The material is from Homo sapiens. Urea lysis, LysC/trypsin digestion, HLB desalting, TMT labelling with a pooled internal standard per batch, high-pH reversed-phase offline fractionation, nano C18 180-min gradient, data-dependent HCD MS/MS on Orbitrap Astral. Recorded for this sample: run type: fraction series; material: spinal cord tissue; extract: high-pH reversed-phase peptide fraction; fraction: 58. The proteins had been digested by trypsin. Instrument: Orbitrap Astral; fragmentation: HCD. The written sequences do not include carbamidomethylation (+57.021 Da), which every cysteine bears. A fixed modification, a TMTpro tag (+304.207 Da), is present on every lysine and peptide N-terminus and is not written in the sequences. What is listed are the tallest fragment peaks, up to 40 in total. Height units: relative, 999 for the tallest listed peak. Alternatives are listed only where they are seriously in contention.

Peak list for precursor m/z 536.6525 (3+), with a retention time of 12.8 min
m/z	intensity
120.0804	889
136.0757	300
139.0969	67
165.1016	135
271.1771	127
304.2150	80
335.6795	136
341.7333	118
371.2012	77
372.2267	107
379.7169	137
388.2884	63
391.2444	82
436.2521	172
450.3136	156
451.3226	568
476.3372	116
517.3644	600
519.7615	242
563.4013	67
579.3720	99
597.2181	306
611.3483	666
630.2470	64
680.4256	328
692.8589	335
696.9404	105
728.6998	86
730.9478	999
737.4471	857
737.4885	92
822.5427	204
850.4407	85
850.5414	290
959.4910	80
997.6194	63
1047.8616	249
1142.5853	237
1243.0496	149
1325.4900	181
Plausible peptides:
- VLYGLFCK, high
Theoretical neutral mass: 1606.9402 Da
Error: -2.8 ppm
Intensity explained: 53%
Backbone bonds with an ion: 6 of 7
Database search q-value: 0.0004
Taxon: Homo sapiens
Order not shown by the fragments: V1-L2
Identified fragments: 451.3226 (y(1)), 611.3483 (y(2)), 379.7169 (y(3)(2+)), 436.2521 (y(4)(2+)), 517.3644 (b(2)), 680.4256 (b(3)), 737.4471 (b(4)), 850.5414 (b(5)), 997.6194 (b(6)), 371.2012 (y(3)-17(2+)), 822.5427 (a(5)), 120.0804 (Imm-F), 136.0757 (Imm-Y)